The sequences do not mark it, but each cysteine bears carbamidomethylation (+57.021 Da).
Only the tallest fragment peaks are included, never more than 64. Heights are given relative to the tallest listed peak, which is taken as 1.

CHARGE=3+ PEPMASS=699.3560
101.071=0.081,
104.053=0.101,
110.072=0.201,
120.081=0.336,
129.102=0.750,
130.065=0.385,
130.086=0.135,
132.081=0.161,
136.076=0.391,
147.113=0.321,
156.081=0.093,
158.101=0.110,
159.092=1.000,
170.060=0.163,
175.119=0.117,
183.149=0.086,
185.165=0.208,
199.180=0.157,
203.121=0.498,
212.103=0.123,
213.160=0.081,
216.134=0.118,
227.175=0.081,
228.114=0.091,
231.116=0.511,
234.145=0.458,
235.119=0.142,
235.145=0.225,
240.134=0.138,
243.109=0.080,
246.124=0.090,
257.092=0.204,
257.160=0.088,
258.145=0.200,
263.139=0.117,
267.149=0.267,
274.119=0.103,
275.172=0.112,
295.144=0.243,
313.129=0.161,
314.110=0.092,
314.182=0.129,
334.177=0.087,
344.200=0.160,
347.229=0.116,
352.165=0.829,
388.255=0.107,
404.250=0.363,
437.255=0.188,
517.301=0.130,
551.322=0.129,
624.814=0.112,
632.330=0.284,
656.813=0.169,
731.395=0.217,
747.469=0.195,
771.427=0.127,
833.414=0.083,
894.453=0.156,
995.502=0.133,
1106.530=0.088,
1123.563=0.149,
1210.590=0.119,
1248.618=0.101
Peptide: MVLVGAGGVPHEQLVEM(ox)ADK, probability 60%; else another sequence or form, probability 40%
Observed mass: 2095.046 Da
What each peak is: 147.11 y1 +K | 656.81 y11++ | 231.12 b2 +MV | 344.20 b3 +L | 129.10 y1-H2O | 130.09 y1-NH3 | 1248.62 y11-CH4SO | 624.81 y11-CH4SO++ | 203.12 a2 | 101.07 imm(Q) | 104.05 imm(M) | 110.07 imm(H)

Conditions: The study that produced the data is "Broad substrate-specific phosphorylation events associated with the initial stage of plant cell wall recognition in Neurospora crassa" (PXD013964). The sample derives from Neurospora crassa. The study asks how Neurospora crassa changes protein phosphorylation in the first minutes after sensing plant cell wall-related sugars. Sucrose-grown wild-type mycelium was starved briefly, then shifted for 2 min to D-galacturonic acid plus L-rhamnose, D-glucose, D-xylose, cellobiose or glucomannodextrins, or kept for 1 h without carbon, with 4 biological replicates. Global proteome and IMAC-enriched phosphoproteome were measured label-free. Proteolytic enzyme: trypsin. Recorded on Q Exactive.